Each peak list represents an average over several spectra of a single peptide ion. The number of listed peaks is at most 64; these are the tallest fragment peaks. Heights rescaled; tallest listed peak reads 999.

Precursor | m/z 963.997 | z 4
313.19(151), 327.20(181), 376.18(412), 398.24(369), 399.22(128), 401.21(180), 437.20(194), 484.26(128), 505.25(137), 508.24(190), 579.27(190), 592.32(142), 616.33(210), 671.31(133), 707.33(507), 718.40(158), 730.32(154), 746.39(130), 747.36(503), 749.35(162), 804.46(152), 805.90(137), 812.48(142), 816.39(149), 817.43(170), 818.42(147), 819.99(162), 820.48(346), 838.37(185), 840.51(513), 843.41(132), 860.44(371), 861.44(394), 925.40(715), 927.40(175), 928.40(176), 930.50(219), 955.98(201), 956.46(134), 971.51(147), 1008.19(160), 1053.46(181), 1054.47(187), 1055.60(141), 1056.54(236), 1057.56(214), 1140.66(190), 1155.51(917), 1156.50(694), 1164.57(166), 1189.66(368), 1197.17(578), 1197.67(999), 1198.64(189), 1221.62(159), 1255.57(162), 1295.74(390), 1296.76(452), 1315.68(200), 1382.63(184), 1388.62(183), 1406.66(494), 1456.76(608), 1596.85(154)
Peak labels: 399.22 [b4]; 746.39 [y8]; 817.43 [y9]; 861.44 [b23^3+]; 930.50 [y10]; 971.51 [y28^3+]; 1456.76 [y28^2+]; 1596.85 [y16]
Ranked matches:
* DLIGWIDQPSVELSNALMHHPDIN[+0.9840]LILATGGPGMVK, 0.30
* DLIGWIDQPSVELSN[+0.9840]ALMHHPDINLILATGGPGMVK, 0.30
The doubt is over which residue is modified.

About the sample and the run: organism=Escherichia coli. Ions fragmented via HCD.